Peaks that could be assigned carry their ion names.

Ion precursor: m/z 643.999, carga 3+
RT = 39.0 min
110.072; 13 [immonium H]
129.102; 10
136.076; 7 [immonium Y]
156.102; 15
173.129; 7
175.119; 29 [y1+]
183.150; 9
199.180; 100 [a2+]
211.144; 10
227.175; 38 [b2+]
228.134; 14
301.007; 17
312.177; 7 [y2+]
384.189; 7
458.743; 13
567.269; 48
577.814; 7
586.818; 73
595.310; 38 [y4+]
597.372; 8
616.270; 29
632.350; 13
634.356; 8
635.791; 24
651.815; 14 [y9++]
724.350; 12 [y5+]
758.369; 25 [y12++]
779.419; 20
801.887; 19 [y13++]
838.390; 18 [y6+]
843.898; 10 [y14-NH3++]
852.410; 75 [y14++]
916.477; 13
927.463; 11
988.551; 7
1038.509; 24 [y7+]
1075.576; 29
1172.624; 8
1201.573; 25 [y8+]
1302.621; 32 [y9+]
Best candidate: IITSGGVTYK[Lactyl]NEPWHR
Confidence: highly likely, 90%
Modified residues: lactylation on K10 | Molecular formula: C87H132N24O26 | Precursor neutral mass: 1928.975 Da | Order not shown by the fragments: G5-V7, P13-W14

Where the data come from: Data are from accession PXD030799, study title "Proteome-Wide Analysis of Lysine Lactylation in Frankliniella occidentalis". Derived from Frankliniella sp. BIOUG14947-G11. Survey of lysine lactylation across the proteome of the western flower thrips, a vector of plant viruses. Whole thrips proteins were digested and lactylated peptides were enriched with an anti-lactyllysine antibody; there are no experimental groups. Sample details: material: whole insect; extract: anti-lactyllysine immunoaffinity enrichment. enzyme=trypsin. The fragmentation method was HCD, and the measurements were made on Q Exactive HF.